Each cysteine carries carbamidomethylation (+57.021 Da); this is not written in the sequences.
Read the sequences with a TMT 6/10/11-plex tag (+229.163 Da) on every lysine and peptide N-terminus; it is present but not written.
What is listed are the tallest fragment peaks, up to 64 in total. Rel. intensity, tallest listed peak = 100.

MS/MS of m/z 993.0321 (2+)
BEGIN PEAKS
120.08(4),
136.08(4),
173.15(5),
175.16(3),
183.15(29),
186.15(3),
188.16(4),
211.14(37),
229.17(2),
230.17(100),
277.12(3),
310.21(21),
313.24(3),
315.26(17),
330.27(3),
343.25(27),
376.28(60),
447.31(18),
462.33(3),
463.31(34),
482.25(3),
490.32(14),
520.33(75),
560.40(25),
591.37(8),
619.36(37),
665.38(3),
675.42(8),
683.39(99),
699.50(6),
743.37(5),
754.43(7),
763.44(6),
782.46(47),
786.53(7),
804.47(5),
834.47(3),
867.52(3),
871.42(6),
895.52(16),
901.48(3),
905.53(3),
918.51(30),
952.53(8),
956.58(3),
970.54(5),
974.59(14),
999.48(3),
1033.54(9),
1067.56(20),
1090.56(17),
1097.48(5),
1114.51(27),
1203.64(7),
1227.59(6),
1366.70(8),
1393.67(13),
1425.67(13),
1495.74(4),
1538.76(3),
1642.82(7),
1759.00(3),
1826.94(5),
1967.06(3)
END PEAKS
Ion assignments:
- 376.28: y1
- 447.31: y2
- 560.40: y3
- 675.42: y4
- 804.47: y5
- 918.51: y6
- 1033.54: y7
- 1090.56: y8
- 1203.64: y9
- 1366.70: y10
- 1495.74: y11
- 1642.82: y12
- 343.25: b1
- 490.32: b2
- 619.36: b3
- 895.52: b5
- 952.53: b6
- 1067.56: b7
- 1425.67: b10
- 1538.76: b11
- 901.48: y6-NH3
- 315.26: a1
- 462.33: a2
- 591.37: a3
- 867.52: a5
- 120.08: F immonium
- 136.08: Y immonium
- 230.17: whole tag
Peptide call: IFEYLGN[+0.9840]NEDIAK - near certain, 99%
Chemical formula: C85[13C]8H143N17[15N]2O28
Theoretical neutral mass: 1984.0559 Da
Explained intensity: 49%
Bond coverage: 12 of 12
Measured neutral mass: 1984.050 Da
Order taken from the database: none

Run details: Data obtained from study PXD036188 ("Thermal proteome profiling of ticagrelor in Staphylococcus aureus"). The biological source of the sample is Staphylococcus aureus. Conditions of this sample: tmt mix: ticagrelor doses and temperatures (2D thermal proteome profiling). The protease used was trypsin. The mass spectrometer was Q Exactive.